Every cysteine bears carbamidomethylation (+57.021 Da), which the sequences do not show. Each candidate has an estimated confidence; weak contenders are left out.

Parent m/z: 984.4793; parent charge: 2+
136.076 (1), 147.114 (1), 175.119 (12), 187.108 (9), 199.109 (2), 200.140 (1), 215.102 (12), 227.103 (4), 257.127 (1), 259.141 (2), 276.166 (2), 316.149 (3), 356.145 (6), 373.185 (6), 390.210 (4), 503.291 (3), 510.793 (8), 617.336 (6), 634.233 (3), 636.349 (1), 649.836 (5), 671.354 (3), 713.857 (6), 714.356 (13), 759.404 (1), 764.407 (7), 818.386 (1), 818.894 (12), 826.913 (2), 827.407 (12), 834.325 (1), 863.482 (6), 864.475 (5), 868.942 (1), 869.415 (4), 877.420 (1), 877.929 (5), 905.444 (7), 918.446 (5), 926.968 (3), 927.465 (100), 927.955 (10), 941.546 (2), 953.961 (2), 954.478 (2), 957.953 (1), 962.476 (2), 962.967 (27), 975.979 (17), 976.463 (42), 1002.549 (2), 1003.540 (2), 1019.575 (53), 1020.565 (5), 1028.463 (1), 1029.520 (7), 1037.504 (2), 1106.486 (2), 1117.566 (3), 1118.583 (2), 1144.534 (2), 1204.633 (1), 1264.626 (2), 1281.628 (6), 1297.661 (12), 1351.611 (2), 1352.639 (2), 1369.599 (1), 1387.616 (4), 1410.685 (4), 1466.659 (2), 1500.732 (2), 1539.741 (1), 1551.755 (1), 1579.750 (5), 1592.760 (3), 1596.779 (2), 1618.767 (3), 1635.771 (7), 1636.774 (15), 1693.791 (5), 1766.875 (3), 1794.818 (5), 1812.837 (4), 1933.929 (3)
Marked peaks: 1019.575 is y8+ | 975.979 is precursor-NH3++ | 175.119 is y1+ | 1297.661 is y10+ | 215.102 is b2+ | 187.108 is a2+ | 764.407 is y6+ | 1635.771 is y13-NH3+ | 863.482 is y7+ | 356.145 is int PEE | 713.857 is y11++ | 617.336 is y5+ | 373.185 is y3-NH3+ | 918.446 is y15-NH3++ | 390.210 is y3+ | 316.149 is b3+ | 926.968 is y15++ | 1117.566 is y9-NH3+ | 503.291 is y4+ | 634.233 is int PEEYD | 276.166 is y2+ | 259.141 is y2-NH3+ | 826.913 is y13++ | 1002.549 is y8-NH3+ | 1351.611 is b11+ | 818.386 is y13-NH3++ | 136.076 is imm. Y | 877.420 is y14++
Peptide call: DVTPEEYDRVFNINTR
How sure: 99%
PTMs: none
Molecular formula: C85H130N24O30
Calculated mass: 1966.9385 Da
Precursor mass error: +2.8 ppm
Share of listed intensity explained: 35%
Cleavages seen: 13 of 15
Neutral mass: 1966.944 Da
Order taken from the database: P4-E5, Y7-D8

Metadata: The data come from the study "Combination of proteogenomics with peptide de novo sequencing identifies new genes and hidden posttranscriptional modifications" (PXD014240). The sample analysed here came from Sordaria macrospora. Conditions of this sample: strain: R19027 (wild type); genotype: wild type; genome: PRJNA391581; material: mycelium; time: 7 days; medium: BMM liquid medium; method: trypsin digestion, pH 8. Enzymatic digestion was performed using trypsin.